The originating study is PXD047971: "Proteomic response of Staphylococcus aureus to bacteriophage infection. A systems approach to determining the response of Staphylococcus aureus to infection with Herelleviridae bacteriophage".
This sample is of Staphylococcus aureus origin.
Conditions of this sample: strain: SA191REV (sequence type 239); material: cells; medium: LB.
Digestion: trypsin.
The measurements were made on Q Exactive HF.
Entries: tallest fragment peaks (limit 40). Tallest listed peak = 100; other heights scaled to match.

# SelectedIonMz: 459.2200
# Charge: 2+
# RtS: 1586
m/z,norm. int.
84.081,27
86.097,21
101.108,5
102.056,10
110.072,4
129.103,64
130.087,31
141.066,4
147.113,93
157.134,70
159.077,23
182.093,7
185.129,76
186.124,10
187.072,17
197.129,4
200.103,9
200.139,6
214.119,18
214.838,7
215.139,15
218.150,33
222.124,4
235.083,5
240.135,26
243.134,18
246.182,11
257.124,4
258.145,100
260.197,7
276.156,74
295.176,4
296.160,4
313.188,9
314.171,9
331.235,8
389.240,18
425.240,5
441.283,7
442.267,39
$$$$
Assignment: DAANAAQEK (0.90)
PTMs: none
Elemental formula: C36H60N12O16
Error: +0.5 ppm
Matched intensity: 50%
Bond coverage: 3 of 8
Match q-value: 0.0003
Explained peaks:
y2-H2O	258.15
y1	147.11
y2	276.16
y1-H2O	129.10
y1-NH3	130.09
immonium K-NH3	84.08
a2	159.08
b2	187.07
immonium E	102.06
immonium K	101.11
int AAN	257.12